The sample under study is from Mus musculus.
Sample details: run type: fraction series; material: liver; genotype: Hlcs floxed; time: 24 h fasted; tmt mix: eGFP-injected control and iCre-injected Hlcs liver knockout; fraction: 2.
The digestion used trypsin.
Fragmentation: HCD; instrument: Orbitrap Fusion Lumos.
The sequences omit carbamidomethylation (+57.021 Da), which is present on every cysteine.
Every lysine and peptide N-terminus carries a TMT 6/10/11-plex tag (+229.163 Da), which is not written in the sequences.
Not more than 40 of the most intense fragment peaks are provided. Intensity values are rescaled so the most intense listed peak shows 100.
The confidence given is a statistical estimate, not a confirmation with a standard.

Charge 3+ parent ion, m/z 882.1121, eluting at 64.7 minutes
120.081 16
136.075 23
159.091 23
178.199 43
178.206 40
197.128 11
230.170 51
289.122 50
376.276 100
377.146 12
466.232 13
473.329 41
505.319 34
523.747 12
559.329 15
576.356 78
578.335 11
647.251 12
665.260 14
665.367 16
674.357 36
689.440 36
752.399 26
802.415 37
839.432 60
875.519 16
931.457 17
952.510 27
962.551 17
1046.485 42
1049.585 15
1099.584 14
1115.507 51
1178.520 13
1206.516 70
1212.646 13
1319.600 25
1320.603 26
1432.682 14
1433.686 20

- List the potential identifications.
  LSEDQEDCILYSSWLAEK
Match probability: 99%
Other possibilities: none

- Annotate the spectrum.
  imm. Y (136.075) | imm. W (159.091) | tag ion (230.170) | y1 (376.276) | y2 (505.319) | b3 (559.329) | y3 (576.356) | b4 (674.357) | y4 (689.440) | b5 (802.415) | y5 (875.519) | b6 (931.457) | y6 (962.551) | b7 (1046.485) | y7 (1049.585) | a8 (1178.520) | b8 (1206.516) | y8 (1212.646) | b9 (1319.600) | b9 isotope (1320.603) | b10 (1432.682) | b10 isotope (1433.686)

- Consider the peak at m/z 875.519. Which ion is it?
  m/z 875.519 corresponds to y5, i.e. the last 5 residues (WLAEK), charge 1+.